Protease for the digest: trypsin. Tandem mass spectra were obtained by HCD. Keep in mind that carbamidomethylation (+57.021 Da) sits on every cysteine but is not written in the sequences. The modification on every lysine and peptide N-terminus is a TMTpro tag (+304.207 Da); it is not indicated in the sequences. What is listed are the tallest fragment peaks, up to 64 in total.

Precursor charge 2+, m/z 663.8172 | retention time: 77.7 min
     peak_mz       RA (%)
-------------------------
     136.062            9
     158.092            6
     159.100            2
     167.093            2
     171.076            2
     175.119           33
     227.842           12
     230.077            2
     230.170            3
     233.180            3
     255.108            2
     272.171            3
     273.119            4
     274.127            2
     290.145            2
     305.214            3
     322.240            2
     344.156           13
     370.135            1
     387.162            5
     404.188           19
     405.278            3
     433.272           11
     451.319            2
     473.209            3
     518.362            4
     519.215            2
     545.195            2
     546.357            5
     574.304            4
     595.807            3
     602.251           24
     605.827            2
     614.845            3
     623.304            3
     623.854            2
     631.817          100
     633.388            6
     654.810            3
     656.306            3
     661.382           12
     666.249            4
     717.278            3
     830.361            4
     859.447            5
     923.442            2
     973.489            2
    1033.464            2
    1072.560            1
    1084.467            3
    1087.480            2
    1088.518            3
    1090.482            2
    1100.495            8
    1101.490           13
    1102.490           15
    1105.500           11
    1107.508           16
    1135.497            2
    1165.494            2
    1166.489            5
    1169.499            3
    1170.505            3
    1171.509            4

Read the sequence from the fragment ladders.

A precursor at m/z 663.8172 with charge 2+ means a neutral mass of 1325.620 Da.

From a start of water plus a proton (19.018), the y ions read from the C-terminal end:
y1 175.119: +156.101 = R
y2 290.145: +115.026 = D
y3 404.188: +114.043 = N
y4 519.215: +115.027 = D
y5 666.249: +147.034 = M(+15.99)
Between the last y ion and the whole peptide (MH+): 660.38 = residues left unassigned

b ladder, starting at 1.007 for a proton, read from the N-terminus:
b1 433.272: +432.265 = Q with the terminal +304.21
b2 546.357: +113.085 = L/I
b3 661.382: +115.025 = D
b5 923.442: +262.060 = possibly D + M(+15.99)
Last b ion to whole peptide (MH+, less water): 385.17 = residues left unassigned

The matching sequence is QIDM(+15.99)DNDR, which has a calculated mass of 1325.621 Da. The masses do not tell L from I, so that choice is not read from the ladders.

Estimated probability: 99%
Fragment assignments: 175.119 -> y1, 290.145 -> y2, 404.188 -> y3, 519.215 -> y4, 666.249 -> y5, 433.272 -> b1, 546.357 -> b2, 661.382 -> b3, 923.442 -> b5, 158.092 -> y1-NH3, 273.119 -> y2-NH3, 387.162 -> y3-NH3, 602.251 -> y5-CH4SO, 717.278 -> y6-CH4SO, 830.361 -> y7-CH4SO, 859.447 -> b5-CH4SO, 973.489 -> b6-CH4SO, 1088.518 -> b7-CH4SO, 1135.497 -> b7-NH3, 405.278 -> a1, 518.362 -> a2, 633.388 -> a3, 631.817 -> prec-CH4SO(2+), 654.810 -> prec-H2O(2+), 305.214 -> tag ion